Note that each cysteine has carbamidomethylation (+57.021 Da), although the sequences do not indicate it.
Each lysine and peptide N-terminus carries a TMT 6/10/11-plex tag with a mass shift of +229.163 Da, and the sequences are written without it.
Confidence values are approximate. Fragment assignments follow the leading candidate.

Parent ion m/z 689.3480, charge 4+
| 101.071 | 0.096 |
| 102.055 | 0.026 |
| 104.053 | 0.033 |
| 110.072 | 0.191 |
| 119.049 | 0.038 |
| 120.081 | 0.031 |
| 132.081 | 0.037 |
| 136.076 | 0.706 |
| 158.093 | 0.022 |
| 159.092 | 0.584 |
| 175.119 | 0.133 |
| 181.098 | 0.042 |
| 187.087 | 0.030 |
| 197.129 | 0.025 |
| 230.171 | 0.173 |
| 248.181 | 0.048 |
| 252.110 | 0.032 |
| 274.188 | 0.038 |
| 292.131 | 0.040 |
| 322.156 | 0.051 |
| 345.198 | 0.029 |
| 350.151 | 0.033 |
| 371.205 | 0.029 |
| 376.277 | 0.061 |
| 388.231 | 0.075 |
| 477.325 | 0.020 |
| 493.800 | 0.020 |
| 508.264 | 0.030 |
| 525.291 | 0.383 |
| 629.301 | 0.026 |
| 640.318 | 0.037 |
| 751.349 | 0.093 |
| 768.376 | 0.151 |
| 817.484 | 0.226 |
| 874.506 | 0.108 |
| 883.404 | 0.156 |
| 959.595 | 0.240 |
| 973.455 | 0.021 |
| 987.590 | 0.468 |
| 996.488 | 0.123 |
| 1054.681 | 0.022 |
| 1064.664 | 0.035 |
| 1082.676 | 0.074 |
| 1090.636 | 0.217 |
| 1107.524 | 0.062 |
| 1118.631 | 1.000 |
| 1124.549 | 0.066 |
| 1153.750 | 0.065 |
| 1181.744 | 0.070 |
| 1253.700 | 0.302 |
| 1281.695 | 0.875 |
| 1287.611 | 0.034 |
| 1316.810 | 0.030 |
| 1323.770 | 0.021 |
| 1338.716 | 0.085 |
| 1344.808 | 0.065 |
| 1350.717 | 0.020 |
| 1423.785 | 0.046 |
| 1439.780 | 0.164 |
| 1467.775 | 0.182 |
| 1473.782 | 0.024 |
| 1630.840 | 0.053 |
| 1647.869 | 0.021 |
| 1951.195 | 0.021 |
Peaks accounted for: 101.071 -> Imm-Q, 104.053 -> Imm-M, 110.072 -> Imm-H, 136.076 -> Imm-Y, 158.093 -> y1-NH3, 159.092 -> Imm-W, 175.119 -> y1, 230.171 -> tag ion, 252.110 -> internal HN, 274.188 -> y2, 292.131 -> internal YQ, 322.156 -> internal YW-CO, 345.198 -> b1, 350.151 -> internal YW, 371.205 -> y3-NH3, 388.231 -> y3, 508.264 -> y4-NH3, 525.291 -> y4, 640.318 -> y5, 751.349 -> y6-NH3, 768.376 -> y6, 817.484 -> b3, 874.506 -> b4, 883.404 -> y7, 959.595 -> a5, 987.590 -> b5, 996.488 -> y8, 1090.636 -> a6, 1107.524 -> y9-NH3, 1118.631 -> b6, 1124.549 -> y9, 1253.700 -> a7, 1281.695 -> b7, 1287.611 -> y10, 1439.780 -> a8, 1467.775 -> b8, 1630.840 -> b9
Putative peptide: DKDGLMYWYQLDQDHNVR (99%)
PTMs: only the fixed ones; Chemical formula: C117[13C]8H186N30[15N]2O36S; Monoisotopic mass: 2753.3637 Da; Bond coverage: 16 of 17; Protein: Remodeling and spacing factor 1 (RSF1, Q96T23); Protein positions: 157-174; Neutral mass: 2753.363 Da; Residues whose order the peaks leave open: K2-D3

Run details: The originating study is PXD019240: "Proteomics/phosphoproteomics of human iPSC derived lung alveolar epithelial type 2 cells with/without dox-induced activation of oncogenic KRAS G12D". The sample derives from Homo sapiens. Recorded for this sample: strain: iPSC line with NKX2-1 GFP and SFTPC tdTomato reporters; material: iPSC-derived alveolar epithelial type 2 cells; genotype: doxycycline-inducible KRAS G12D in AAVS1; extract: whole proteome; tmt mix: doxycycline vs vehicle. Cleavage enzyme: trypsin. Mass spectrometer: Q Exactive HF-X. Fragments with a clear isotope pattern were recalculated as singly charged ions.